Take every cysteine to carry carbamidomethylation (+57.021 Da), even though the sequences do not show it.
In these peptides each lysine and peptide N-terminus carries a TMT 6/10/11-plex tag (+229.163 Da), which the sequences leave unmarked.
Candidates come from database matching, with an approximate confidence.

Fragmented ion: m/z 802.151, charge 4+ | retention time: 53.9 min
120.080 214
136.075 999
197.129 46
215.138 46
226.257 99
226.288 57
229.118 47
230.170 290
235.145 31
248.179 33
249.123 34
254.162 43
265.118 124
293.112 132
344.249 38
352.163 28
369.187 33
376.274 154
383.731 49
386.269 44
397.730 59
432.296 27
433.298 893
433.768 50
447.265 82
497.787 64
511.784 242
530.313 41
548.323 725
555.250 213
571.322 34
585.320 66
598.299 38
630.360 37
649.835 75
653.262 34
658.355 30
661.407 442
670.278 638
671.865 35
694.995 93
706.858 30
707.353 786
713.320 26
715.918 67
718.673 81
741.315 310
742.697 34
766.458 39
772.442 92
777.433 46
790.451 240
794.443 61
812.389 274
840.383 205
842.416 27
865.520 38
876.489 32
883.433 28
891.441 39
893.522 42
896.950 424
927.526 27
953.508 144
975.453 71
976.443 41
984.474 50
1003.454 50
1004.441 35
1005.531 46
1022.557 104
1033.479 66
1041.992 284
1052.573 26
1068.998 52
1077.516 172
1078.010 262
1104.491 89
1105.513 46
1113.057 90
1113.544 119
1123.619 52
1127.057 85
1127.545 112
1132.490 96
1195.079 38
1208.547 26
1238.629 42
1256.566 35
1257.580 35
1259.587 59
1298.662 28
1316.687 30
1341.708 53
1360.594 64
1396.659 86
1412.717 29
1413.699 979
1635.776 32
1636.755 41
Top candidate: RGFGFVEFEDPRDADDAVYELDGK [99%]
PTMs: only the fixed ones
Explained intensity: 78%
Bond coverage: 17 of 23
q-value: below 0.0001
Protein match: Serine/arginine-rich splicing factor 5 (SRSF5, Q13243)
Protein positions: 37-60
Order taken from the database: G2-F5, P11-D13, A14-D15
Interpreted peaks: {"imm F": 120.08, "imm Y": 136.08, "int(VE)": 229.12, "cleaved tag": 230.17, "int(PR)": 254.16, "int(YE-CO)": 265.12, "int(YE)": 293.11, "int(FGF)": 352.16, "int(DPR)": 369.19, "y1": 376.27, "b1": 386.27, "b5²⁺": 397.73, "y2": 433.30, "b6²⁺": 447.27, "b7²⁺": 511.78, "y3-H2O": 530.31, "y3": 548.32, "int(PRDAD)": 555.25, "b8²⁺": 585.32, "y14³⁺": 598.30, "b4-NH3": 630.36, "b9²⁺": 649.84, "y4": 661.41, "int(PRDADD)": 670.28, "b16³⁺": 695.00, "b10²⁺": 707.35, "b17³⁺": 718.67, "a5": 766.46, "y5-H2O": 772.44, "b5-NH3": 777.43, "y5": 790.45, "b5": 794.44, "a6": 865.52, "b6-NH3": 876.49, "b13²⁺": 891.44, "b6": 893.52, "y14²⁺": 896.95, "y6": 953.51, "b15-H2O²⁺": 975.45, "b15²⁺": 984.47, "b7-NH3": 1005.53, "b7": 1022.56, "b16-NH3²⁺": 1033.48, "b16²⁺": 1041.99, "y7": 1052.57, "b17-NH3²⁺": 1069.00, "b17²⁺": 1077.52, "b17²⁺ isotope": 1078.01, "y8": 1123.62, "b18²⁺": 1127.06, "y9": 1238.63, "b9": 1298.66, "b10-NH3": 1396.66, "b10": 1413.70}

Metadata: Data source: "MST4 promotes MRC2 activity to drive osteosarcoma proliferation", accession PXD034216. The sample originates from Homo sapiens. The sample: strain: SaOS-2; material: osteosarcoma cells; tmt mix: MST4 overexpression and empty vector control, three replicates each. Peptides were produced with trypsin as the protease. Fragmentation by HCD; spectra measured on Orbitrap Fusion.